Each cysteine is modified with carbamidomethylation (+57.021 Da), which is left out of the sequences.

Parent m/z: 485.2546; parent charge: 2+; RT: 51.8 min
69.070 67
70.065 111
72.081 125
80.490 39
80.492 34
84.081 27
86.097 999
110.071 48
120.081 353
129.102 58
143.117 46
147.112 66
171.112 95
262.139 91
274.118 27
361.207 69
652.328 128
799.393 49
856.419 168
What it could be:
1) IGFGSFVDK [75%]
2) LGFGSFVDK [25%]
Precursor neutral mass: 968.495 Da
Annotation, assuming the first:
69.070 67 ?
70.065 111 ?
72.081 125 V immonium
80.490 39 ?
80.492 34 ?
84.081 27 K-NH3 immonium
86.097 999 L/I immonium
110.071 48 ?
120.081 353 F immonium
129.102 58 y1-H2O
143.117 46 a2
147.112 66 y1
171.112 95 b2
262.139 91 y2
274.118 27 ?
361.207 69 y3
652.328 128 y6
799.393 49 y7
856.419 168 y8

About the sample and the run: The sample originates from Bos taurus. Sample conditions: strain: TBL20 (BL20 infected with Theileria annulata Hissar); material: extracellular vesicles from culture supernatant; treatment: Theileria annulata infection; time: 12 hours conditioning; medium: RPMI with 20% EV-depleted fetal calf serum; extract: ultracentrifugation EV pellet, tryptic digest. Proteins were cut into peptides with trypsin. MS/MS acquired on Q Exactive.